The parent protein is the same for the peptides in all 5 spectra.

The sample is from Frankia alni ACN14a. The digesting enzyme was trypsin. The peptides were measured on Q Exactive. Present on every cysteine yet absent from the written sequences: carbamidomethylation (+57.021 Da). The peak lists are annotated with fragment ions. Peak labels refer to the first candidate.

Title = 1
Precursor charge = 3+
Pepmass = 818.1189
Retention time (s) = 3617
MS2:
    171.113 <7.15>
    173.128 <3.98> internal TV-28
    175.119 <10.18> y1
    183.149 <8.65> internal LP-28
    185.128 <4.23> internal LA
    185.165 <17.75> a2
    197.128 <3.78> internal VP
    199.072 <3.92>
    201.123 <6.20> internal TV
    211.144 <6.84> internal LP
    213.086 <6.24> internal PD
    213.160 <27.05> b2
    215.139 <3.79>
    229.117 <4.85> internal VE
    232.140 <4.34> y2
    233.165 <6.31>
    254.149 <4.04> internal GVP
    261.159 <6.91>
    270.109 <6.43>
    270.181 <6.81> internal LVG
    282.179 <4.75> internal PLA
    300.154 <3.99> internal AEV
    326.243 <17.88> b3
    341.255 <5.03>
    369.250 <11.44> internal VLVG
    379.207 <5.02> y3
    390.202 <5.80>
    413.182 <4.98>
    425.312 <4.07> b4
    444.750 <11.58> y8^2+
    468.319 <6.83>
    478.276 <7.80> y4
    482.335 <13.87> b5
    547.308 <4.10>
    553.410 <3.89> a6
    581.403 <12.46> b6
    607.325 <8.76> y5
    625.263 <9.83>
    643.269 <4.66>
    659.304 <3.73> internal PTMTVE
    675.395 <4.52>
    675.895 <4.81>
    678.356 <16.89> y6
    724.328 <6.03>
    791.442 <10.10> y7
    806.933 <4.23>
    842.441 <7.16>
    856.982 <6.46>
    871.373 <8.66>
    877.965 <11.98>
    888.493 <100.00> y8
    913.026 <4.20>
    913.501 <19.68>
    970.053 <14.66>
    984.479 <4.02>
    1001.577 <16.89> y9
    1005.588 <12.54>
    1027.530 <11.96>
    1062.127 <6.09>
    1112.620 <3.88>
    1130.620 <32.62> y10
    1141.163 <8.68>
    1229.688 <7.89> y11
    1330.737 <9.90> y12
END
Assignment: LVLVGVPDPTMTVELPLAEVFGR, confident

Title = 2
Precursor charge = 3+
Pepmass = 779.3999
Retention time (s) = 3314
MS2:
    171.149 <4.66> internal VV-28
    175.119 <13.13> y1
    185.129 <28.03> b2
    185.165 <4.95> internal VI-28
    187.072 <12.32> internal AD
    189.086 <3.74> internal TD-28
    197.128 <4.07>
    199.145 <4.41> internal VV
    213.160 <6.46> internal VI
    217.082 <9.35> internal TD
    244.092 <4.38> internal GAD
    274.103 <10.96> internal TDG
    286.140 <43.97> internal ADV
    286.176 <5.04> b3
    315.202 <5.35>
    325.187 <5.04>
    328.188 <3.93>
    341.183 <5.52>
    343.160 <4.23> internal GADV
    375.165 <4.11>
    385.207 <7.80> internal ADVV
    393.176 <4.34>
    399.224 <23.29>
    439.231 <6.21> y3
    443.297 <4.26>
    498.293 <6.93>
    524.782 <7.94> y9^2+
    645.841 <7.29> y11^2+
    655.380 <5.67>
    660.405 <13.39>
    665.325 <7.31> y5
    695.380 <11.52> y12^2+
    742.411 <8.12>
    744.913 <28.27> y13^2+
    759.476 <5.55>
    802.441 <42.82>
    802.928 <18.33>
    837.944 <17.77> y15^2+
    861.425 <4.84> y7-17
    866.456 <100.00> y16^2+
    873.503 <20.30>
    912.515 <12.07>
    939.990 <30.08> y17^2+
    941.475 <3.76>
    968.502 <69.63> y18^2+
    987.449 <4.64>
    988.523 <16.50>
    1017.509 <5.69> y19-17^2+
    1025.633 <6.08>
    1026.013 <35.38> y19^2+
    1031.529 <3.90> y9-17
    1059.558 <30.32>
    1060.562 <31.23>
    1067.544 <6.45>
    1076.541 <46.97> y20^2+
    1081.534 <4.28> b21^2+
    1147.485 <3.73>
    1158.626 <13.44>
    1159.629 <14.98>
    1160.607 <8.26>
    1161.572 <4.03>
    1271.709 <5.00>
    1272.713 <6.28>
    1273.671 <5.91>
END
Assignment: ALTDGFGADVVIEAVGRPETYR, confident

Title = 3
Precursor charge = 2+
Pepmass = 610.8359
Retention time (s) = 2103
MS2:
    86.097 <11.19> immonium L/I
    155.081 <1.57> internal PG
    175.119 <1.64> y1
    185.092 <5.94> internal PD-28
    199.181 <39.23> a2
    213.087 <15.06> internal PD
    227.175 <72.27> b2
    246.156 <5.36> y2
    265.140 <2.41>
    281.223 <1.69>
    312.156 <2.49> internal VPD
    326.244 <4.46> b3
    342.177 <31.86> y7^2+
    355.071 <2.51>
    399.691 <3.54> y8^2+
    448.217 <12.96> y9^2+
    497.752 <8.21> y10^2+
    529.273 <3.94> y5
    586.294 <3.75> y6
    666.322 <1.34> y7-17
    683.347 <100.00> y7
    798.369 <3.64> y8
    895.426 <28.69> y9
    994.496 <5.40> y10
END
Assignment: IIVPDPGPGEAR, confident

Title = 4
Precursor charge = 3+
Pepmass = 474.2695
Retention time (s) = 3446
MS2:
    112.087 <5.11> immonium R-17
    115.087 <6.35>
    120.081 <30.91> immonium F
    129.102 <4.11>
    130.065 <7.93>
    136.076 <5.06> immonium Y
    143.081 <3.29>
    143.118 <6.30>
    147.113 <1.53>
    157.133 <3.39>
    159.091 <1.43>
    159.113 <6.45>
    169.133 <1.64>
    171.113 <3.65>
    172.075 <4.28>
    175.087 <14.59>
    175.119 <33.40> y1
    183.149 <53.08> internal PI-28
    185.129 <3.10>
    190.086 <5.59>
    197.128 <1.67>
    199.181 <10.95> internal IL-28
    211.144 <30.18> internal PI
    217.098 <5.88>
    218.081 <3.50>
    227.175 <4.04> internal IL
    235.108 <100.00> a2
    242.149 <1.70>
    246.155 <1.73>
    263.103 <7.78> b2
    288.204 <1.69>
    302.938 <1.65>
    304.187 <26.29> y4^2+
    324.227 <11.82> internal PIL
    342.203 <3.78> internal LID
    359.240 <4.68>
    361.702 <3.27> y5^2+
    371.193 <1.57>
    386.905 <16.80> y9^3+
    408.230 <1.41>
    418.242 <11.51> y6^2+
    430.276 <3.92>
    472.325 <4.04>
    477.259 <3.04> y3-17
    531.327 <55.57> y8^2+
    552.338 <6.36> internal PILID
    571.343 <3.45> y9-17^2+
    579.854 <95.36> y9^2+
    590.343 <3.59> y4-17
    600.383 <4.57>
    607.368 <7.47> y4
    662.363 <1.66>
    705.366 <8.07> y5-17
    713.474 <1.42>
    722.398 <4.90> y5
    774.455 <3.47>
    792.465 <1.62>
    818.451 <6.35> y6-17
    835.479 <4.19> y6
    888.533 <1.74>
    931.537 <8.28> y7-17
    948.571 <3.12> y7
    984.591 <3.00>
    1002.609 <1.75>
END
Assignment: DFPILIDLYRR, confident

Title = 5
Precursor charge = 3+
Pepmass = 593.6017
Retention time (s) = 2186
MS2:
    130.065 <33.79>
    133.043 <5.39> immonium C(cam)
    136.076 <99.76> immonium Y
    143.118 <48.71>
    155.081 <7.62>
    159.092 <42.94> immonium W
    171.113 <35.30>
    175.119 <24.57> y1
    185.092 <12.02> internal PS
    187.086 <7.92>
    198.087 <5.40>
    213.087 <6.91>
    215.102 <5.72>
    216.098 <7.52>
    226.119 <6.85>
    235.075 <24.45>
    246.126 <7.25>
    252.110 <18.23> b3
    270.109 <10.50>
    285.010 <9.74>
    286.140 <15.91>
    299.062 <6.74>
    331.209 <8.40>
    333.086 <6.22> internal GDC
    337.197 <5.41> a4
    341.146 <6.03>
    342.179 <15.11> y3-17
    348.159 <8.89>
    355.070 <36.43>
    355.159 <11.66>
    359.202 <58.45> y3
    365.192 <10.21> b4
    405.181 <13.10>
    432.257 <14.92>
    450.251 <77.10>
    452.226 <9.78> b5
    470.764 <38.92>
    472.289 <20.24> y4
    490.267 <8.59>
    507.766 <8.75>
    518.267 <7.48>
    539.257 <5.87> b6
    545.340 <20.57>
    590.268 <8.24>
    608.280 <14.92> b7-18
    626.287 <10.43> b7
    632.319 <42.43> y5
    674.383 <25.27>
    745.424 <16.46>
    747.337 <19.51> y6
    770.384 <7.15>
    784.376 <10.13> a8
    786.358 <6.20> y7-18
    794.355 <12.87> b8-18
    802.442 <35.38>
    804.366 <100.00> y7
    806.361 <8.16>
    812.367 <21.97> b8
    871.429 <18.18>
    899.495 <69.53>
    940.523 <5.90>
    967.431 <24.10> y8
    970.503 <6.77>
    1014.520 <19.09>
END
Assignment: GGHLSSSWYGDCLPSR, confident
Likely interfering peptide: AVDPGAELTGVR [z=2] - 171.113 [b2] | 286.140 [b3] | 331.209 [y3] | 432.257 [y4] | 545.340 [y5] | 674.383 [y6] | 745.424 [y7] | 802.442 [y8] | 899.495 [y9] | 1014.520 [y10]

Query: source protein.
NAD/mycothiol-dependent formaldehyde dehydrogenase (MD-FALDH) (FRAAL2245, Q0RNJ4).

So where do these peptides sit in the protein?
IIVPDPGPGEAR (14-25), ALTDGFGADVVIEAVGRPETYR (234-255), LVLVGVPDPTMTVELPLAEVFGR (267-289), GGHLSSSWYGDCLPSR (290-305), DFPILIDLYRR (306-316).

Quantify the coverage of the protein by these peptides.
They cover 24% of the protein, 84 of its 353 residues.